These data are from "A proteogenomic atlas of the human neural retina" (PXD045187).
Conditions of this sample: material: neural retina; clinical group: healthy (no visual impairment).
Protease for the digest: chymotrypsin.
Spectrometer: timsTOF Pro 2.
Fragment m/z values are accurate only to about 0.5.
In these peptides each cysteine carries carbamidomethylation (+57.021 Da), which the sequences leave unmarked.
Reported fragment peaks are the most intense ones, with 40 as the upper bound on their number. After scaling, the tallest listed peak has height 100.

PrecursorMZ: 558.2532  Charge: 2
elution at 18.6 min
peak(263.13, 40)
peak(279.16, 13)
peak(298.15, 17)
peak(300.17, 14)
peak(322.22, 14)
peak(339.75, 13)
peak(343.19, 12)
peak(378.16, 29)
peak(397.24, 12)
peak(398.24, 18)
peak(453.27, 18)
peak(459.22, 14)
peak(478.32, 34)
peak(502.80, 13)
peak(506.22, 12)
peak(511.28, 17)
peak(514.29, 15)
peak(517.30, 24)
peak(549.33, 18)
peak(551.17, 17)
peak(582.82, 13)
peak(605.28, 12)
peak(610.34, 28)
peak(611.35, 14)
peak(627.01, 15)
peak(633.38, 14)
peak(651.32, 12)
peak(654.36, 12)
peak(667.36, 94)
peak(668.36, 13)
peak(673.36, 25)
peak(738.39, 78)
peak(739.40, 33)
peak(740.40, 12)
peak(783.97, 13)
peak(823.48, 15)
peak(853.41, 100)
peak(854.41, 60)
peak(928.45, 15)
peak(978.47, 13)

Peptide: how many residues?
10 residues.

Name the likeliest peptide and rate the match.
DFDAGVNKSY
Chance of being right: 0.99

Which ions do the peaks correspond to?
y3+: 397.24
y4+: 511.28
y5+: 610.34
y6+: 667.36
y7+: 738.39
y8+: 853.41
b2+: 263.13
b3+: 378.16
b5+: 506.22
b6+: 605.28
prec-H2O++: 549.33
y5+ iso1: 611.35
y6+ iso1: 668.36
y7+ iso1: 739.40
y8+ iso1: 854.41